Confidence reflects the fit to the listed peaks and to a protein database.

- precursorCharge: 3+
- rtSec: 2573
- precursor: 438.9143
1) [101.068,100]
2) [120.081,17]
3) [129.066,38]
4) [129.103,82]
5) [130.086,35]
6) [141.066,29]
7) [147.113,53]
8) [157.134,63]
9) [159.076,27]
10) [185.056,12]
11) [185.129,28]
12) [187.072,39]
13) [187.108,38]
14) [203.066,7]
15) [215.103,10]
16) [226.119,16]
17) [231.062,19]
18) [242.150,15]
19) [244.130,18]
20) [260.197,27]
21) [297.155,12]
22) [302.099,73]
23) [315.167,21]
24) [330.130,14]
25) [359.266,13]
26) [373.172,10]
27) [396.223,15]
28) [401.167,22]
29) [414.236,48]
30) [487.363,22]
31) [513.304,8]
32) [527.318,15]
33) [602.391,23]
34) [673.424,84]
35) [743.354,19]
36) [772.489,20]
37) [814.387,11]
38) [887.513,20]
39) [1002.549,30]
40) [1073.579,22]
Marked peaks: 147.11 is y1 +K | 260.20 is y2 +I | 359.27 is y3 +V | 487.36 is y4 +K | 602.39 is y5 +D | 673.42 is y6 +A | 772.49 is y7 +V | 887.51 is y8 +D | 1002.55 is y9 +D | 1073.58 is y10 +A | 129.07 is b2 +GA | 242.15 is b3 +L | 129.10 is y1-H2O | 130.09 is y1-NH3 | 302.10 is internal-ADD | 315.17 is internal-ADK | 330.13 is internal-DDV | 401.17 is internal-ADDV | 414.24 is internal-VADK
First choice: GALADDVADKVIK
Reliability: very strong, 99%
Alternatives: nothing close
Mods: none; Monoisotopic mass: 1313.7191 Da; Error: +1.5 ppm; Cleavages seen: 11 of 12; Residues the ladder does not order: G1-A2

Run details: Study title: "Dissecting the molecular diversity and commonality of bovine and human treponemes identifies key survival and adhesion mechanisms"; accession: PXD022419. Recorded for this sample: material: cell pellet. Proteolysis was carried out with trypsin. Instrument of acquisition: Q Exactive.